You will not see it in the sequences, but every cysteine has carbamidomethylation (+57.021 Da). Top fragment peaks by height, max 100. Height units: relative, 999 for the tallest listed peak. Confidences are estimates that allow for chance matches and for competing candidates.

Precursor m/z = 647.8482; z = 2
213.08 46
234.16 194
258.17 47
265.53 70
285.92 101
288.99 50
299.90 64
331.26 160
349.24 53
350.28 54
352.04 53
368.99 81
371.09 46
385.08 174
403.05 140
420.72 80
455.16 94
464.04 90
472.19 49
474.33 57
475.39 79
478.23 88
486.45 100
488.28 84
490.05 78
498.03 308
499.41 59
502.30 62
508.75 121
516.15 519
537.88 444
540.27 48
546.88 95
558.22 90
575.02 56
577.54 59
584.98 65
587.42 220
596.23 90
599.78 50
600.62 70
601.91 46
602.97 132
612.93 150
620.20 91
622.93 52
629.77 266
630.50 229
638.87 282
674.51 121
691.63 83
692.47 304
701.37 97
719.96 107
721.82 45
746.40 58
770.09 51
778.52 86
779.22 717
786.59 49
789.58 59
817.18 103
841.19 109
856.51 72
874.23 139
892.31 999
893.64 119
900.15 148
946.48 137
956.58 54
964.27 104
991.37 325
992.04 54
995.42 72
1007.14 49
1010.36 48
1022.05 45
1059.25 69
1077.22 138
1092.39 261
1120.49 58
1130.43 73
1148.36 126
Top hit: SDTVLSDVFLAK 99%
Mods: none; Molecular formula: C58H95N13O20; Calculated mass: 1293.6816 Da; Precursor error: +0.2 ppm; Matched intensity: 55%; Bond coverage: 9 of 11; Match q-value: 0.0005; Protein match: Os05g0115600 protein (Os05g0115600, Q65XA5); Location: 230-241; Organism: Oryza sativa; Order not shown by the fragments: S1-D2, D7-V8
Assigned peaks: 331.26 = y3, 478.23 = y4, 692.47 = y6, 779.22 = y7, 892.31 = y8, 991.37 = y9, 1092.39 = y10, 546.88 = y10 2+, 403.05 = b4, 516.15 = b5, 602.97 = b6, 817.18 = b8, 964.27 = b9, 1077.22 = b10, 1148.36 = b11, 874.23 = y8-H2O, 537.88 = y10-H2O 2+, 285.92 = b3-H2O, 385.08 = b4-H2O, 498.03 = b5-H2O, 584.98 = b6-H2O, 1059.25 = b10-H2O, 1130.43 = b11-H2O, 1120.49 = a11, 638.87 = prec-H2O 2+

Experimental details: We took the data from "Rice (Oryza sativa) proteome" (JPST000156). The analysed material came from Oryza sativa. Experimental condition: material: undifferentiated cultured cells; extract: tryptic digest; fraction: SCX fraction 2. Digested with trypsin. Data were collected on LTQ Orbitrap. Fragments were measured at unit resolution, so match them within 0.5 m/z.